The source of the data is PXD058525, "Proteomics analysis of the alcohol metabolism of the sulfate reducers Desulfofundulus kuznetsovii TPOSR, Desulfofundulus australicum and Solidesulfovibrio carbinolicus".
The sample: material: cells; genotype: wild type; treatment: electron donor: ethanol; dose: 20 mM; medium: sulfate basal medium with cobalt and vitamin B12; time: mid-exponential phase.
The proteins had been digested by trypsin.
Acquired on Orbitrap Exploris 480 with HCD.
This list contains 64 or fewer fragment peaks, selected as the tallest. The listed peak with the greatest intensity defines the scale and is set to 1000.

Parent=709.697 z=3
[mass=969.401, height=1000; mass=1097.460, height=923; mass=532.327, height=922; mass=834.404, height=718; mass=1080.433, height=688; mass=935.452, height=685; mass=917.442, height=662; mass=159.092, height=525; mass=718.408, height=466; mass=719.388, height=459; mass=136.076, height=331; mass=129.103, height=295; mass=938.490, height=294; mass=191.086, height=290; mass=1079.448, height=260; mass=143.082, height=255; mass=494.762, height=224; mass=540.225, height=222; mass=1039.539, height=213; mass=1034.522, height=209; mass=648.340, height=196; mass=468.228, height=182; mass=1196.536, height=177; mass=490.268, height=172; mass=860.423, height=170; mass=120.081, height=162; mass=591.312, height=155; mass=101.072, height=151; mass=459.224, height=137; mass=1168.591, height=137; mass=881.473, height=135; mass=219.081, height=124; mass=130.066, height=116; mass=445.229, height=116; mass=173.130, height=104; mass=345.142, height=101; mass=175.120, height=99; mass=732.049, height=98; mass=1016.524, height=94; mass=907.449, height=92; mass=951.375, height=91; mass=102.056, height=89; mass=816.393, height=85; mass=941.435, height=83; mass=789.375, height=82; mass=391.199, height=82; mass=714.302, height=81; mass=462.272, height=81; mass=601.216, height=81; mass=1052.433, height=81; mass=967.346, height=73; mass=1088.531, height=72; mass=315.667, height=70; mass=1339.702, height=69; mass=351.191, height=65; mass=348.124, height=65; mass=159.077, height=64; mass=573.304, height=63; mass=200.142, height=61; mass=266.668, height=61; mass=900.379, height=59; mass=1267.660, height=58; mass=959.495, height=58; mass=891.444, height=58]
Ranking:
- SMEEAKLAVETGYWPLFR (prob. 99%)
Modified residues: none; Monoisotopic mass: 2126.0507 Da; Matched intensity: 31%; Backbone bonds with an ion: 11 of 17; Measured neutral mass: 2126.069 Da; Order taken from the database: S1-M2, E4-L7, P15-F17
Matched peaks: 175.120 [y1] | 532.327 [y4] | 266.668 [y4²⁺] | 718.408 [y5] | 881.473 [y6] | 938.490 [y7] | 1039.539 [y8] | 1168.591 [y9] | 1267.660 [y10] | 219.081 [b2] | 348.124 [b3] | 789.375 [b7] | 860.423 [b8] | 959.495 [b9] | 1088.531 [b10] | 351.191 [y5-NH3²⁺] | 191.086 [a2] | 102.056 [imm. E] | 120.081 [imm. F] | 136.076 [imm. Y] | 159.092 [imm. W]